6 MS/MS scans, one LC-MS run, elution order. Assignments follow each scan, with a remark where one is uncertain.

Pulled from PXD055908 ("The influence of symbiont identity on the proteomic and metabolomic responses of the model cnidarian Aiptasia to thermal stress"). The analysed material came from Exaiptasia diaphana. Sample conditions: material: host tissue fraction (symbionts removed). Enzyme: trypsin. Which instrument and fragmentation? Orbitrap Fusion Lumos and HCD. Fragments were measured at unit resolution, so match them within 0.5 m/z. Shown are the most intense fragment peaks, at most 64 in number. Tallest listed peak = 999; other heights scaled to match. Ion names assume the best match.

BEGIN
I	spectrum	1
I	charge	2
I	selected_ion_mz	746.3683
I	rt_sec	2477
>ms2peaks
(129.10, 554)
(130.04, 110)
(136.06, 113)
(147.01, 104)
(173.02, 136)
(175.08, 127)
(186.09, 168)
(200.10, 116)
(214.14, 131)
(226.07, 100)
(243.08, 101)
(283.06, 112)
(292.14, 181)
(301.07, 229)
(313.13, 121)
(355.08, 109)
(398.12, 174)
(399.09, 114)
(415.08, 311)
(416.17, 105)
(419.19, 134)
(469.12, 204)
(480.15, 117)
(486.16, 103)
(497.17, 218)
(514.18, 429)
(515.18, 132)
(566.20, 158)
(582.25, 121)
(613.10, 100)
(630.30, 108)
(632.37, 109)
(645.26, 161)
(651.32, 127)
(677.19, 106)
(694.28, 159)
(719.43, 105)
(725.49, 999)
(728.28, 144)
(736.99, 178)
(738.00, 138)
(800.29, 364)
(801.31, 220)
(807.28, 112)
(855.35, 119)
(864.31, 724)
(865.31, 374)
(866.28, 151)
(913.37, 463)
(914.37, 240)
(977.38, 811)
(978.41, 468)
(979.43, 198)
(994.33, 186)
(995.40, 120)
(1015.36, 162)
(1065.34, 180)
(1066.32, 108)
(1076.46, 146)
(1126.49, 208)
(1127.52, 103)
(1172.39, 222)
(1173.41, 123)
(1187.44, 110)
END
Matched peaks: y1 147.01; y4 419.19; y5 566.20; y6 694.28; y7 807.28; y8 864.31; y9 977.38; y10 1076.46; b2 173.02; b3 301.07; b4 415.08; b5 514.18; y1-H2O 129.10; y2-H2O 243.08; y6-NH3 677.19; b3-H2O 283.06; b4-NH3 398.12; b5-NH3 497.17; a5 486.16; precursor-H2O^2 736.99; b4 13C 416.17; b5 13C 515.18; y8 13C 865.31; y9 13C 978.41
Peptide call: DGQNVIGLQM[+15.9949]GTNK picked at isotope +1, very high, 99%
Modified residues: oxidation on M10 | Theoretical neutral mass: 1489.7195 Da | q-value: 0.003 | Measured neutral mass: 1490.722 Da (M+1 peak)

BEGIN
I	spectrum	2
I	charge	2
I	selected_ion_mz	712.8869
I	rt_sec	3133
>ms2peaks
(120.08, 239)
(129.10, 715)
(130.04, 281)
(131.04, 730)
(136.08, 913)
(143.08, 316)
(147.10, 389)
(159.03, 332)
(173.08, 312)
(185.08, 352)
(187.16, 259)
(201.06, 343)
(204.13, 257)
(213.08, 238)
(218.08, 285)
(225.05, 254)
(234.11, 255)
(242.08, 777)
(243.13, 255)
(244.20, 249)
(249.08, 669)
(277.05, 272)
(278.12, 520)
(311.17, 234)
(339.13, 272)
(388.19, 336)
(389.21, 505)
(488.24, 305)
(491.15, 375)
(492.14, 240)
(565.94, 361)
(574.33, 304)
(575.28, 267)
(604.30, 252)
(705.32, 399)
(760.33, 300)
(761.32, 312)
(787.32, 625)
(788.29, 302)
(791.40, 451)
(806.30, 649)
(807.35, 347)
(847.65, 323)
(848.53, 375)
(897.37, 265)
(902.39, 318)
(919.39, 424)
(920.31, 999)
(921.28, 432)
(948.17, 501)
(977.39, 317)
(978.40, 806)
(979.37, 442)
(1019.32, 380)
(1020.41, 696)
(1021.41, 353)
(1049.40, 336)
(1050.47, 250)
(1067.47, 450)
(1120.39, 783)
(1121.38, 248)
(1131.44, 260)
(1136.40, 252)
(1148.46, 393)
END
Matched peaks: y1 147.10; y4 491.15; y5 604.30; y6 705.32; y7 806.30; y8 919.39; y9 1020.41; y10 1148.46; b2 277.05; y10-NH3 1131.44; a2 249.08; y7 13C 807.35
Peptide call: YLQTLTTISAE[+57.0215]K, moderate, 75%; other, very low, 25%
Measured neutral mass: 1423.759 Da

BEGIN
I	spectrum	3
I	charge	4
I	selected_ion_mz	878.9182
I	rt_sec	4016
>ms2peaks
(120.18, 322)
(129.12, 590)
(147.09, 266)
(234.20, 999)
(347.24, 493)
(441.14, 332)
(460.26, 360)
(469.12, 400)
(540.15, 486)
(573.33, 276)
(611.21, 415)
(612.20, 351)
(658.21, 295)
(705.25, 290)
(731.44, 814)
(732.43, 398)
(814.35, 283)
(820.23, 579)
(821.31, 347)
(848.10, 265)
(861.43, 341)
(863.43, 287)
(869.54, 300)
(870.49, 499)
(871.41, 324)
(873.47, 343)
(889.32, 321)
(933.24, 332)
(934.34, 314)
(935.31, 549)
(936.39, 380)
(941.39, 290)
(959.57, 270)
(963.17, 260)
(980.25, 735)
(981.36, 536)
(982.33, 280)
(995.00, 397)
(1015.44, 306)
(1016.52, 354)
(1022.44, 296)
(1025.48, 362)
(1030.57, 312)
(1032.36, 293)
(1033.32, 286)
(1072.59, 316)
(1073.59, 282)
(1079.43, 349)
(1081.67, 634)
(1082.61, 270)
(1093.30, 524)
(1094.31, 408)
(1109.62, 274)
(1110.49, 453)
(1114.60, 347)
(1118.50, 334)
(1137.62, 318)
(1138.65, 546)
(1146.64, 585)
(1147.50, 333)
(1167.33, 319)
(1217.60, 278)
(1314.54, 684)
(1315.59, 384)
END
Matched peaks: y1 147.09; y2 234.20; y3 347.24; y4 460.26; y5 573.33; y7 731.44; y9 935.31; y10 1022.44; y11 1079.43; y18^2 873.47; y22^2 1118.50; y23^2 1146.64; b6 705.25; b7 820.23; b8 980.25; b9 1093.30; b10^2 611.21; b18^2 1081.67; b19^2 1110.49; b20^2 1138.65; b21^2 1167.33; b22^2 1217.60; b8-NH3 963.17; immonium F 120.18; y7 13C 732.43; b7 13C 821.31; y9 13C 936.39; b9 13C 1094.31
Peptide call: KEAESC[+57.0215]DC[+57.0215]LQGFQLTH[+57.0215]SLGGGTGSGM[+15.9949]GTLLISK, moderate, 70%; other, very low, 30%
Measured neutral mass: 3511.644 Da

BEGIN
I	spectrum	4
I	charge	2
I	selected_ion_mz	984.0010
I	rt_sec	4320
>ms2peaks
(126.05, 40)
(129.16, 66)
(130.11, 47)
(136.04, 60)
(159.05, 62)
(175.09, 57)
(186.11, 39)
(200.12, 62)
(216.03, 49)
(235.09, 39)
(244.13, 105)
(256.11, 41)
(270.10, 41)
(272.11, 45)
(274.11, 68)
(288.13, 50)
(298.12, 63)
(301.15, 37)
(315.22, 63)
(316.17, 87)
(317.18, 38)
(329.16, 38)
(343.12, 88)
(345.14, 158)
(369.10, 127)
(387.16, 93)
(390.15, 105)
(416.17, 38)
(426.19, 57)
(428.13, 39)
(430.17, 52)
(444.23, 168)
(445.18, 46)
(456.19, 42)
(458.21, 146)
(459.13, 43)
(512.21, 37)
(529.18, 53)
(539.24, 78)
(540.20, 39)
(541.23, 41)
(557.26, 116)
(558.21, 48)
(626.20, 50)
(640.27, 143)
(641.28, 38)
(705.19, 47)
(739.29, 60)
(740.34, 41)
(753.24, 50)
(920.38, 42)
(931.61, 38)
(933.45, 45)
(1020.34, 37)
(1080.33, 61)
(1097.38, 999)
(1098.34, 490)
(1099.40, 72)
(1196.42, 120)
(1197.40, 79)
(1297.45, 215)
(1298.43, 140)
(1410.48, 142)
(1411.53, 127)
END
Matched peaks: y1 175.09; y3 390.15; y9 1097.38; y10 1196.42; y11 1297.45; y12 1410.48; b2 272.11; b3 387.16; b4 458.21; b5 557.26; y9-NH3 1080.33; y11-H2O^2 640.27; b3-H2O 369.10; b5-H2O 539.24; b7-H2O 753.24; a2 244.13; a4 430.17; a5 529.18; immonium Y 136.04; b4 13C 459.13; b5 13C 558.21; y9 13C 1098.34; y10 13C 1197.40; y11 13C 1298.43; y12 13C 1411.53
Peptide call: [+57.0215]-ITDAVITVPAYFNDSQR, low, 60%; other, low, 40%
Measured neutral mass: 1965.987 Da

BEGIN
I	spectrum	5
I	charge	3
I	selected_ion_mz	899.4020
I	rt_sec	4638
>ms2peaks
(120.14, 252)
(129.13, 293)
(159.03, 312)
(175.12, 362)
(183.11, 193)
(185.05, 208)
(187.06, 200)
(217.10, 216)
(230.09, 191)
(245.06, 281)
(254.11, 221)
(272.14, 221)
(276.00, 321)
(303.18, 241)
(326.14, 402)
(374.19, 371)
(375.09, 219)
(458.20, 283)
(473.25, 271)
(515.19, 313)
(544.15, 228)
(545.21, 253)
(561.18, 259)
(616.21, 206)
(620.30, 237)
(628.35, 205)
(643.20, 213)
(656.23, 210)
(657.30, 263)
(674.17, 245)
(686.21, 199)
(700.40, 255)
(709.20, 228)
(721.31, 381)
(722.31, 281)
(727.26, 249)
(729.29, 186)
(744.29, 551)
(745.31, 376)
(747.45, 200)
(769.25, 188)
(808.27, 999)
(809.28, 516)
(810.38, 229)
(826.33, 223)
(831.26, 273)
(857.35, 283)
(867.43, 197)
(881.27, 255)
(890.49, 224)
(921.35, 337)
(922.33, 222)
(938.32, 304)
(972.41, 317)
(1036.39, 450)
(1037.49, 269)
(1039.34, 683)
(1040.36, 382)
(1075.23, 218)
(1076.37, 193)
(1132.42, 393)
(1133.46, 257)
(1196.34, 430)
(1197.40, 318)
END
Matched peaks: y1 175.12; y2 303.18; y3 374.19; y4 473.25; y5 620.30; y6 721.31; y7 808.27; y8 921.35; y9 1036.39; y10 1196.34; y21^2 1132.42; b2 245.06; b6 561.18; b7 674.17; b11 1075.23; b13^2 643.20; b7-H2O 656.23; a2 or b4^2 217.10; y7 13C 809.28; y8 13C 922.33; y9 13C 1037.49; y10 13C 1197.40
Peptide call: DESTGALGDNDPIDVC[+57.0215]DISTM[+15.9949]VAQR picked at isotope +1, very high, 98%
Modified residues: carbamidomethylation on C16 and oxidation on M21 | Theoretical neutral mass: 2694.1749 Da | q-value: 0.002 | Species: Exaiptasia diaphana | Measured neutral mass: 2695.184 Da (M+1 peak)

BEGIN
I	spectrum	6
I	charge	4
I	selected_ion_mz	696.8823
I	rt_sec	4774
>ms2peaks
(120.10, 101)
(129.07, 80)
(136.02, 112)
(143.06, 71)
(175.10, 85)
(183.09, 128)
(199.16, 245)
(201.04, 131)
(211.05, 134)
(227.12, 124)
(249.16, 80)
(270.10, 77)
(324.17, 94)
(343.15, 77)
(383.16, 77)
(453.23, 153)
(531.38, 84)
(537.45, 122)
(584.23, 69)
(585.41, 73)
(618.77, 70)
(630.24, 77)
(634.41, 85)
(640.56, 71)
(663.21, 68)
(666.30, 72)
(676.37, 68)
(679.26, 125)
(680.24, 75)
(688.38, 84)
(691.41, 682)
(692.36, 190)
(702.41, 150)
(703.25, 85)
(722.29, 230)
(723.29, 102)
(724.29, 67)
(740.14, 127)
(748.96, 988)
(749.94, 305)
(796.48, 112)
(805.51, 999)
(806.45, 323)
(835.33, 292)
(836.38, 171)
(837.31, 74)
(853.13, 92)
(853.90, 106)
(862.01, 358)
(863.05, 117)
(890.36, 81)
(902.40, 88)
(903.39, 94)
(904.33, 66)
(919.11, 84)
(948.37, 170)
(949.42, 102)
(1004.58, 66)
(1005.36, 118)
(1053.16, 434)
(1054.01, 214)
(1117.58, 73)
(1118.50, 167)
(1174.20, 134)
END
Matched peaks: y1 175.10; y10^2 634.41; y12^2 691.41; y13^2 748.96; y14^2 805.51; y14^3 537.45; y15^2 862.01; y18^2 1004.58; y19^2 1053.16; y20^2 1117.58; y21^2 1174.20; b2 227.12; b3 324.17; b6 679.26; b9 948.37; b19^2 1005.36; y14-H2O^2 796.48; a2 199.16; y19^3 or b13^2 702.41; immonium Y 136.02; b9 13C 949.42
Peptide call: LLPLLEPGDIIIDGGNSEYKDSIRR picked at isotope +1, very high, 99%
Modified residues: none | Theoretical neutral mass: 2782.4865 Da | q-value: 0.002 | Species: Exaiptasia diaphana | Measured neutral mass: 2783.500 Da (M+1 peak)